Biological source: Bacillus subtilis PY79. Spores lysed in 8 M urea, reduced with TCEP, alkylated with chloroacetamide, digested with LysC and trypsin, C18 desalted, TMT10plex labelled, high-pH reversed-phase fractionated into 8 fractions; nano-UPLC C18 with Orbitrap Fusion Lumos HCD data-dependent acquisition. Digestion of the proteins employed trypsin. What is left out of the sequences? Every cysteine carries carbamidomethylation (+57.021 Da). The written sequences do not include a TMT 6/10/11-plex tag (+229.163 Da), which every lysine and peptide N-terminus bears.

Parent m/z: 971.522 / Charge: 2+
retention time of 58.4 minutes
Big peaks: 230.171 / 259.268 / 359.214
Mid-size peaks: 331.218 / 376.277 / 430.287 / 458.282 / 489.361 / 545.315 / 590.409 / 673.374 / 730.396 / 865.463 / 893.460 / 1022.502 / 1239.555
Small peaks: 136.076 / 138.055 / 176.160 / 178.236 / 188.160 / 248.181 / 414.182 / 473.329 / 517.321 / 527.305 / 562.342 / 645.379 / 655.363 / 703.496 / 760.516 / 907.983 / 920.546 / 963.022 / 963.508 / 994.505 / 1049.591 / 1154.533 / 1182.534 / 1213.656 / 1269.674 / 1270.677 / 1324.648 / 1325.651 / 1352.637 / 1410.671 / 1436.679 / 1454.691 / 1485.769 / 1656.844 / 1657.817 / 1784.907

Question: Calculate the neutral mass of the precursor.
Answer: Using (m/z − 1.00728) × 2, the mass is 1941.029 Da.

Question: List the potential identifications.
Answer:
1) EVSQGYECGITIK (0.99)

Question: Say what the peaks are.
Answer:
* 136.076 = imm. Y
* 230.171 = intact tag
* 331.218 = a1
* 359.214 = b1
* 376.277 = y1
* 430.287 = a2
* 458.282 = b2
* 489.361 = y2
* 517.321 = a3
* 527.305 = b3-H2O
* 545.315 = b3
* 590.409 = y3
* 645.379 = a4
* 655.363 = b4-H2O
* 673.374 = b4
* 703.496 = y4
* 730.396 = b5
* 760.516 = y5
* 865.463 = a6
* 893.460 = b6
* 920.546 = y6
* 994.505 = a7
* 1022.502 = b7
* 1049.591 = y7
* 1154.533 = a8
* 1182.534 = b8
* 1239.555 = b9
* 1269.674 = y9
* 1270.677 = y9 M+1
* 1324.648 = a10
* 1325.651 = a10 M+1
* 1352.637 = b10

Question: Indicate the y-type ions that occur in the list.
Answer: y1, y2, y3, y4, y5, y6, y7 and y9.

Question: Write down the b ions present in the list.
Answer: b1, b2, b3, b4, b5, b6, b7, b8, b9 and b10.